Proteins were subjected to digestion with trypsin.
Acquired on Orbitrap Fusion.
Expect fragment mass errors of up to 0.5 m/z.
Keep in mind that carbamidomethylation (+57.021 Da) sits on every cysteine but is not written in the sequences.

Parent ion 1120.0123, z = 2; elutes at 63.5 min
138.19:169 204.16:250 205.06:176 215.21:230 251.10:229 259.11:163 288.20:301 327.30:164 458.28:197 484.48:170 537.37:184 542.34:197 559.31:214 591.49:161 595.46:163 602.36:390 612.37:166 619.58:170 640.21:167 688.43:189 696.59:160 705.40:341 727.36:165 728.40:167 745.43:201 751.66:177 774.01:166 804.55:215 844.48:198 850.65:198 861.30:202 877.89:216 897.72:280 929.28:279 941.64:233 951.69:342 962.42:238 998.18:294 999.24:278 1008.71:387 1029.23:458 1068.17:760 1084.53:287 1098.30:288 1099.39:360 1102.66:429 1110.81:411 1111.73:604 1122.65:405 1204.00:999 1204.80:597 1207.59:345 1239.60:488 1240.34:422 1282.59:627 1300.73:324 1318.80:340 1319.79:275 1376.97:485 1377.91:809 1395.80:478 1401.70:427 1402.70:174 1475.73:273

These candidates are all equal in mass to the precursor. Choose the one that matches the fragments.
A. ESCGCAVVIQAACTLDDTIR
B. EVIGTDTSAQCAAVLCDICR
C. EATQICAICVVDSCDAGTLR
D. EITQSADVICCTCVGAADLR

D, which is EITQSADVICCTCVGAADLR.

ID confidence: 0.99
Ions assigned: a2 215.21, y2 288.20, b5-NH3 542.34, b5 559.31, y6 602.36, b6-H2O 612.37, b7-H2O 727.36, b7-NH3 728.40, b7 745.43, b8 844.48, y9 962.42, precursor-H2O++ 1110.81, y10 1122.65, y11 1282.59, y12 1395.80